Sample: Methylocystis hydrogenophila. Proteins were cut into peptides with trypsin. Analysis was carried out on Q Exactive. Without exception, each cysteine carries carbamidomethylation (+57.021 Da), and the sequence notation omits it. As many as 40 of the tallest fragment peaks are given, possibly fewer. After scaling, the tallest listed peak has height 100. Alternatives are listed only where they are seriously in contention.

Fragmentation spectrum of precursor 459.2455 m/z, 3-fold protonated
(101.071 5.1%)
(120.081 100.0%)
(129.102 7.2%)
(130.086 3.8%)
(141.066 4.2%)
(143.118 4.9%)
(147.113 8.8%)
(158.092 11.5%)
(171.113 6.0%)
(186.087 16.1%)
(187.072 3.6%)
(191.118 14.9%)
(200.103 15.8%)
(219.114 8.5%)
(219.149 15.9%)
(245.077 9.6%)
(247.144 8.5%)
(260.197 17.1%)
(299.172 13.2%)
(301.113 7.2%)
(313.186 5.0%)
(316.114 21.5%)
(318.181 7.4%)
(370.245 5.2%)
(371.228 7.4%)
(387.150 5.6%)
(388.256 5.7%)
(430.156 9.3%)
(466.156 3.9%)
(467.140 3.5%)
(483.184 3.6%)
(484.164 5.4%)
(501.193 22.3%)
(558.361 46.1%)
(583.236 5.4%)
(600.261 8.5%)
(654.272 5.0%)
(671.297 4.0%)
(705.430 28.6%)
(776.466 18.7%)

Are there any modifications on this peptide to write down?
Modifications to report: none.

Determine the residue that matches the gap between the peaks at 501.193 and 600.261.
Here the gap is 99.068, a match for valine (V) with its residue mass of 99.068.

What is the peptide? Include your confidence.
1. NADEAVAFVAQLK | 99%

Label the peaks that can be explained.
101.071 -> immonium Q; 120.081 -> immonium F; 129.102 -> y1-H2O; 130.086 -> y1-NH3; 143.118 -> internal AV-CO; 147.113 -> y1; 158.092 -> a2; 171.113 -> internal AV; 186.087 -> b2; 187.072 -> internal AD; 191.118 -> internal AF-CO; 200.103 -> internal AQ; 219.114 -> internal AF; 219.149 -> internal FV-CO; 245.077 -> internal DE; 247.144 -> internal FV; 260.197 -> y2; 299.172 -> internal VAQ; 301.113 -> b3; 313.186 -> internal AQL; 316.114 -> internal ADE; 318.181 -> internal VAF; 370.245 -> y3-H2O; 371.228 -> y3-NH3; 387.150 -> internal ADEA; 388.256 -> y3; 430.156 -> b4; 483.184 -> b5-H2O; 484.164 -> b5-NH3; 501.193 -> b5; 558.361 -> y5; 583.236 -> b6-NH3; 600.261 -> b6; 654.272 -> b7-NH3; 671.297 -> b7; 705.430 -> y6; 776.466 -> y7

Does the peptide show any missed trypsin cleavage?
Count: 0.

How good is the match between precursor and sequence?
Computed m/z 459.2454, giving +0.2 ppm error.

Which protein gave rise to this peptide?
Sulfite reductase subunit alpha (F7D13_10500, A0ABX6EI14, Methylocystis rosea), residues 507 to 519 (other genes whose proteins hold it: 1).

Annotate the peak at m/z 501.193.
That peak, m/z 501.193, is b5: the first 5 residues (NADEA), charge 1+.